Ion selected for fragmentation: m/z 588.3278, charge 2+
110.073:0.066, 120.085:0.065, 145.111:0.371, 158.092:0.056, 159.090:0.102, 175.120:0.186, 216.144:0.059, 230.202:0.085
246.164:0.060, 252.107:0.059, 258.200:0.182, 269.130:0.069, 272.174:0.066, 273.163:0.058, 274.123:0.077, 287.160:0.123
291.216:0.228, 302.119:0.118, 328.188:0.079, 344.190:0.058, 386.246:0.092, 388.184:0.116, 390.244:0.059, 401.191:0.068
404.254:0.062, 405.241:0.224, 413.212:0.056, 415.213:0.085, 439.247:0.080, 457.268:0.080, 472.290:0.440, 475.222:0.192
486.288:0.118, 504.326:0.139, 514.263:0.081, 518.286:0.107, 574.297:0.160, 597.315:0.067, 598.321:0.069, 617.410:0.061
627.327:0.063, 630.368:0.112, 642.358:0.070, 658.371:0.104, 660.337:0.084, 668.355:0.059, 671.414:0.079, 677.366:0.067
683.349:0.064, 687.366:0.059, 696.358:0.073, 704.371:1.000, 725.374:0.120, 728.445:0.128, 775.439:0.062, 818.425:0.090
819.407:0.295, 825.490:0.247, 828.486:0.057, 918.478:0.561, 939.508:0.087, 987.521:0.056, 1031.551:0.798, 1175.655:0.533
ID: (itraq4)-IVDWLTER
Conf.: 0.99
Molecular formula: C51[13C]3H86N13[15N]O15
Monoisotopic mass: 1174.6468 Da
Mass error: -4.9 ppm
Protein: Adenylosuccinate synthetase (purA, P52151)
Taxon: Acidithiobacillus ferrooxidans
What each peak is:
145.111	cleaved tag
158.092	y1-NH3
159.090	W immonium
175.120	y1
230.202	a1
388.184	y3-NH3
401.191	y6-H2O 2+
472.290	b3
518.286	y4
658.371	b4
704.371	y5
819.407	y6
918.478	y7
1175.655	precursor

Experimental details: The sample is from Acidithiobacillus ferrooxidans ATCC 53993. The sample: strain: ATCC 53993; material: cells; itraq mix: control (114), adapted to 100 mM CdSO4 (115), 60 min shock in 75 mM CdSO4 (116). For digestion, trypsin was used. Recorded on TripleTOF 5600.